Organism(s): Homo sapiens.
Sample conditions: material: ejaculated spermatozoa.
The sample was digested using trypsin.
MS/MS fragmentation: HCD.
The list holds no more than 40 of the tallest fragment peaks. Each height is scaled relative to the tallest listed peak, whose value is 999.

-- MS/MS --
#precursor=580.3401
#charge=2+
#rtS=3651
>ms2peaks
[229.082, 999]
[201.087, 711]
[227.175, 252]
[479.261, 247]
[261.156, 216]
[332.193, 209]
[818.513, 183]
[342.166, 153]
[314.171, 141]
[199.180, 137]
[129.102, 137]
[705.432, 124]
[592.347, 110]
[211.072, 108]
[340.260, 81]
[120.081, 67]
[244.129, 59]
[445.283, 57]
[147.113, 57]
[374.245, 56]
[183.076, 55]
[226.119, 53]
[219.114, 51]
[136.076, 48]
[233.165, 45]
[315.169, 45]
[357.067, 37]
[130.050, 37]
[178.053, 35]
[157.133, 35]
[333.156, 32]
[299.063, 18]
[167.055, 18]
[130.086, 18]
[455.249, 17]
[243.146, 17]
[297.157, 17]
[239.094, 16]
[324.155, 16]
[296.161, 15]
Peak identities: 147.113 [y1]; 261.156 [y2]; 332.193 [y3]; 479.261 [y4]; 592.347 [y5]; 705.432 [y6]; 818.513 [y7]; 229.082 [b2]; 342.166 [b3]; 455.249 [b4]; 129.102 [y1-H2O]; 130.086 [y1-NH3]; 243.146 [y2-H2O]; 244.129 [y2-NH3]; 315.169 [y3-NH3]; 211.072 [b2-H2O]; 324.155 [b3-H2O]; 130.050 [a1]; 201.087 [a2]; 314.171 [a3]; 199.180 [int(II-CO)]; 219.114 [int(FA)]; 227.175 [int(II)]; 333.156 [int(FAN)]; 340.260 [int(IIL)]; 374.245 [int(LIF)]; 445.283 [int(LIFA)]; 120.081 [Imm-F]
Best hit: [Acetyl]-DAIILIFANK - 0.80; else [Acetyl]-DALLLIFANK - 0.20